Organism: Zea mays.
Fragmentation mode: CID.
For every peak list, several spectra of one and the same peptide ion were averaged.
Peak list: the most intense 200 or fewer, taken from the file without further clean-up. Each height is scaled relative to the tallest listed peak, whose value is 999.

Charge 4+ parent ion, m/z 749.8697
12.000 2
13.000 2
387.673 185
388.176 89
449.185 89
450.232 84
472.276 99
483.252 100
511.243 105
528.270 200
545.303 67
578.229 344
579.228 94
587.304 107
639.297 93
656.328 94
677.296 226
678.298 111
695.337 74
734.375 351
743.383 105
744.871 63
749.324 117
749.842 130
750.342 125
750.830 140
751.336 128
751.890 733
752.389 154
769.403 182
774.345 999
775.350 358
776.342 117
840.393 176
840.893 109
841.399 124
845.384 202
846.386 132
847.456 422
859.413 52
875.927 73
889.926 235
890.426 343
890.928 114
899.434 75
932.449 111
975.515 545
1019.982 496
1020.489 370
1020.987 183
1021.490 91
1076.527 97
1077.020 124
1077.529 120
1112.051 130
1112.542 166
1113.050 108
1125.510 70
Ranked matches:
1. AAAHVGVYESSVEELHVPYIAPVEC[Carbamidomethyl]GGR	good
Calculated mass: 2995.4498 Da
Explained intensity: 56%
Residues whose order the peaks leave open: A1-H16, P18-Y19, C25-R28
Matched peaks:
- y7(2+), 387.67
- y7(2+) 13C, 388.18
- y4, 449.19
- y5, 578.23
- y5 13C, 579.23
- y6, 677.30
- y6 13C, 678.30
- y7, 774.35
- y7 13C, 775.35
- y7 13C2, 776.34
- b16(2+), 840.39
- b16(2+) 13C, 840.89
- b16(2+) 13C2, 841.40
- y8, 845.38
- y8 13C, 846.39
- b17(2+), 889.93
- b17(2+) 13C, 890.43
- b17(2+) 13C2, 890.93
- b19(2+), 1019.98
- b19(2+) 13C, 1020.49
- b19(2+) 13C2, 1020.99
- b19(2+) 13C3, 1021.49
- b20(2+), 1076.53
- b20(2+) 13C, 1077.02
- b20(2+) 13C2, 1077.53
- b21(2+), 1112.05
- b21(2+) 13C, 1112.54
- b21(2+) 13C2, 1113.05